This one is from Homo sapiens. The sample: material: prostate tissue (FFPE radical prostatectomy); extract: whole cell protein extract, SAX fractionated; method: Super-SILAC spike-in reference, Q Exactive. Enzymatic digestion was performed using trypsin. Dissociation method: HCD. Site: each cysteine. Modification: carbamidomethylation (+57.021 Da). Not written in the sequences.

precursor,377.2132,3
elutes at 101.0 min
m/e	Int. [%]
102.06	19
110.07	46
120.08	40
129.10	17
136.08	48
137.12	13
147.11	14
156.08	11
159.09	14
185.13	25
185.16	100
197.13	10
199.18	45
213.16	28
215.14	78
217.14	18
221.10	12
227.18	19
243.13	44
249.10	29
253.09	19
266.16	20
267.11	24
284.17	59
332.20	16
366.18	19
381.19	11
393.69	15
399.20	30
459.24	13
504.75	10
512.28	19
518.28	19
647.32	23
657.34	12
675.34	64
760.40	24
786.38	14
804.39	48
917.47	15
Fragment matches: y_1 +K at 147.11, y_2 +H at 284.17, y_3 +D at 399.20, y_4 +I at 512.28, y_5 +Y at 675.34, y_6 +E at 804.39, y_7 +L at 917.47, y_7++ at 459.24, b_2 +VI at 213.16, y_1-H2O at 129.10, y_2-H2O at 266.16, y_3-H2O at 381.19, y_5-H2O at 657.34, y_6-H2O at 786.38, y_6-H2O++ at 393.69, a_2 at 185.16, IL-CO internal at 199.18, LE-CO internal at 215.14, IL internal at 227.18, LE internal at 243.13, DH internal at 253.09, IDH internal at 366.18, immonium E at 102.06, immonium H at 110.07, immonium Y at 136.08
Interpretation: VILEYIDHK - 99%
Modified residues: none
Calculated monoisotopic mass: 1128.6179 Da
Matched intensity: 74%
Backbone bonds with an ion: 7 of 8
Precursor neutral mass: 1128.618 Da